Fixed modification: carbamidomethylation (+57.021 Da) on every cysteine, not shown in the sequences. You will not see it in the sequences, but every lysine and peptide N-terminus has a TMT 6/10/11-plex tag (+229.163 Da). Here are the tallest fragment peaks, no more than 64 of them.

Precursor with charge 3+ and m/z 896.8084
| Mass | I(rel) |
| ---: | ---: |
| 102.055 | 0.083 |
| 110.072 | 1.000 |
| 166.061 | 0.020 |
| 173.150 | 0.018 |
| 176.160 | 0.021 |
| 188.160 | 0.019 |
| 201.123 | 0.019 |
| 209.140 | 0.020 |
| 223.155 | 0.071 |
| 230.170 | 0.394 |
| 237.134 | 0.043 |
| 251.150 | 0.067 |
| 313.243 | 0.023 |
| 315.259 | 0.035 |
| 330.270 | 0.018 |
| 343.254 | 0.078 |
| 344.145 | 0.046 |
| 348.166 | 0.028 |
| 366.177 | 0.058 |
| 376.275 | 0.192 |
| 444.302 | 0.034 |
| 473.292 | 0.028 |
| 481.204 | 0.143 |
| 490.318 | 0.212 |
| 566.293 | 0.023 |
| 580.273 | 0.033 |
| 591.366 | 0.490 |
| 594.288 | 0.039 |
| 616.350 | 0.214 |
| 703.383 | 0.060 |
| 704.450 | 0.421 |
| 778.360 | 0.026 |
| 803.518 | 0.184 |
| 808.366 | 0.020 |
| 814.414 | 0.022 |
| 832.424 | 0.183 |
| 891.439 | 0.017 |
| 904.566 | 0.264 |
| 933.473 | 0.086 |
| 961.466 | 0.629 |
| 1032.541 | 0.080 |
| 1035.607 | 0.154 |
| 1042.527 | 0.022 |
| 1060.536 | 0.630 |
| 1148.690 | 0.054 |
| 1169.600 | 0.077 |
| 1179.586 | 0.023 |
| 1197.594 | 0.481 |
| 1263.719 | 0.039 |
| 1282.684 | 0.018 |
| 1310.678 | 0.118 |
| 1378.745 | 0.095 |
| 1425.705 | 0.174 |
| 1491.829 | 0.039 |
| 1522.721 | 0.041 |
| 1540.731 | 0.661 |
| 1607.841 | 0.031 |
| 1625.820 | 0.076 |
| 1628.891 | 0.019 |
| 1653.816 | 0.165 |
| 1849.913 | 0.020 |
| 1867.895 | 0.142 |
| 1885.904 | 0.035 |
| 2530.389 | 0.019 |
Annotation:
  376.275 y1
  490.318 y2
  591.366 y3
  704.450 y4
  803.518 y5
  904.566 y6
  1035.607 y7
  1148.690 y8
  1263.719 y9
  1378.745 y10
  1491.829 y11
  1628.891 y12
  343.254 b1
  444.302 b2
  616.350 b4
  703.383 b5
  832.424 b6
  961.466 b7
  1060.536 b8
  1197.594 b9
  1310.678 b10
  1425.705 b11
  1540.731 b12
  1653.816 b13
  1885.904 b15
  473.292 y2-NH3
  814.414 b6-H2O
  1042.527 b8-H2O
  1179.586 b9-H2O
  1522.721 b12-H2O
  1867.895 b15-H2O
  315.259 a1
  933.473 a7
  1032.541 a8
  1169.600 a9
  1282.684 a10
  1625.820 a13
  201.123 internal TV
  209.140 internal VH-CO
  223.155 internal HI-CO
  237.134 internal VH
  251.150 internal HI
  344.145 internal IDD
  348.166 internal EVH-H2O
  366.177 internal EVH
  481.204 internal HIDD
  102.055 E immonium
  110.072 H immonium
  230.170 whole tag
Suggested sequence: LTGDSEEVHIDDLMTVITNK (99%)
PTMs: only the fixed ones; Formula: C110[13C]8H196N26[15N]2O40S; Calculated monoisotopic mass: 2687.4093 Da; Precursor mass error: -2.2 ppm; Intensity explained: 96%; Bonds covered: 18 of 19; From protein: Proline--tRNA ligase (proS, Q99UK9); Residues the ladder does not order: G3-D4

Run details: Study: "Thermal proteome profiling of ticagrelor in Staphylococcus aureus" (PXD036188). The sample was taken from Staphylococcus aureus. Cells or lysate treated with ticagrelor doses, heated across a temperature range; soluble protein collected, processed by modified SP3, trypsin-digested, TMT-labelled, analysed by shotgun LC-MS/MS on a Q Exactive Orbitrap. Recorded for this sample: tmt mix: ticagrelor doses and temperatures (2D thermal proteome profiling). Protease: trypsin. The mass spectrometer was Q Exactive.